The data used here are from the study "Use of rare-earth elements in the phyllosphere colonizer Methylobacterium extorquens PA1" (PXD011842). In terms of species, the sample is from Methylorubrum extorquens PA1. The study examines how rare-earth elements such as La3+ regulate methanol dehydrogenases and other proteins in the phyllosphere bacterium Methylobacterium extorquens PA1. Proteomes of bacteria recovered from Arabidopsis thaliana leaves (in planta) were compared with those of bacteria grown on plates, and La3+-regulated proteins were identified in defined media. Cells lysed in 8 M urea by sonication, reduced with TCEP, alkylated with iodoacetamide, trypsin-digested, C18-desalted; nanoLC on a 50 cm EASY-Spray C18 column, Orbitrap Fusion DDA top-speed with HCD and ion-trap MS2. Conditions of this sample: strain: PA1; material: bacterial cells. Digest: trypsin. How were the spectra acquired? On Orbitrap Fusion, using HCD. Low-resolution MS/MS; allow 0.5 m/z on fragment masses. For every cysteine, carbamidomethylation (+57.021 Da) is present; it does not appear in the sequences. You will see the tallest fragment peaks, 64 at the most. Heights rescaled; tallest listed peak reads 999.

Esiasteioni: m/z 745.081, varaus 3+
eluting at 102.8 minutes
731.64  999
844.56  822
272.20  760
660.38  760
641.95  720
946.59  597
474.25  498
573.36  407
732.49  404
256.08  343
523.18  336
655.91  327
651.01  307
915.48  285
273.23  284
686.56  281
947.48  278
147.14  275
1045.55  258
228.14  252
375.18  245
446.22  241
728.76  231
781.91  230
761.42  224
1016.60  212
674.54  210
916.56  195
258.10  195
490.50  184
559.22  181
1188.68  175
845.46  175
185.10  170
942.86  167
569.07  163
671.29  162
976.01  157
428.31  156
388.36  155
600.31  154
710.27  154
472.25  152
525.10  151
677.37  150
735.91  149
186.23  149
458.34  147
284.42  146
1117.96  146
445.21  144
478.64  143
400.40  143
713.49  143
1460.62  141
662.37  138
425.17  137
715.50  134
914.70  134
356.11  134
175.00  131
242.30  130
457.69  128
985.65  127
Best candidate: VGVAFVGMGGAVATTAIAGIETIK, 99%
Chemical formula: C100H169N25O30S
Calculated mass: 2232.2188 Da
Bonds covered: 12 of 23
Observed mass: 2232.221 Da
Residues the ladder does not order: V1-V3, A4-F5, G7-M8, G9-A11, A13-T14, G19-I23
Assigned peaks:
147.14	y1
660.38	y6
731.64	y7
844.56	y8
915.48	y9
458.34	y9(2+)
1016.60	y10
1188.68	y12
256.08	b3
474.25	b5
573.36	b6
761.42	b8
946.59	b11
1045.55	b12
523.18	b12(2+)
242.30	y2-18
472.25	y4-18
713.49	y7-18
600.31	b14-18(2+)
651.01	b15-18(2+)
686.56	b16-18(2+)
228.14	a3
559.22	b13(2+) or y11(2+)
732.49	y7 isotope
845.46	y8 isotope
916.56	y9 isotope
947.48	b11 isotope